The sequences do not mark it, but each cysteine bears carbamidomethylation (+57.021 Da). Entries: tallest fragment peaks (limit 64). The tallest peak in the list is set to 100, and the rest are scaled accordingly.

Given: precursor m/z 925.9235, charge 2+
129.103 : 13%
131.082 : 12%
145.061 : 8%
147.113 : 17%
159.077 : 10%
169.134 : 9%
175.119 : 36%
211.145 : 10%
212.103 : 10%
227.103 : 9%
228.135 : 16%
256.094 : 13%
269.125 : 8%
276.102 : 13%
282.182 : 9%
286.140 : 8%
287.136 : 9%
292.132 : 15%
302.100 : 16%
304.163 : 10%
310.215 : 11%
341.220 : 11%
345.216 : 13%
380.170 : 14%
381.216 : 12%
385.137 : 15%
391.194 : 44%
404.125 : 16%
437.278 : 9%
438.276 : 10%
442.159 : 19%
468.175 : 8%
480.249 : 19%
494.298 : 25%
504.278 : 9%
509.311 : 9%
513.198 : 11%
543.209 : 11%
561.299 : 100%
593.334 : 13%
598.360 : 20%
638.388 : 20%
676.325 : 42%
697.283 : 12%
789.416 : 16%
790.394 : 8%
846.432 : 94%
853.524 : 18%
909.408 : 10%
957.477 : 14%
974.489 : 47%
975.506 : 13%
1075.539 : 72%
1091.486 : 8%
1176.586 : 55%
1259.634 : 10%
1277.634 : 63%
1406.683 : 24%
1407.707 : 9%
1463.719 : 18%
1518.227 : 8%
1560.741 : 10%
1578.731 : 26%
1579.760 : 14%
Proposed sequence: (carb)-AGTDGETTTQGLDGLSER - very strong
Modified residues: carbamylation on the N-terminus
Bonds covered: 14 of 17
Protein match: Fructose-bisphosphate aldolase C (ALDOC, P09972)
Protein positions: 117-134
Measured neutral mass: 1849.832 Da
Residues whose order the peaks leave open: A1-T3, D4-G5
What each peak is: GT-CO internal (131.08), GT internal (159.08), y1 (175.12), GLD internal (286.14), y2-NH3 (287.14), DGE internal (302.10), y2 (304.16), y3 (391.19), y4 (504.28), y5 (561.30), y6 (676.33), y7 (789.42), y8 (846.43), y9 (974.49), y10 (1075.54), y11 (1176.59), y12-H2O (1259.63), y12 (1277.63), y13 (1406.68), y15 (1578.73)

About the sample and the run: Biological source: Homo sapiens. Sample details: clinical group: histologically normal; time: adult; material: monocytes; extract: basic reversed-phase peptide fractionation; method: basic reversed-phase fractionation, LTQ Orbitrap Elite; fraction: 11. Method used for fragmentation: HCD.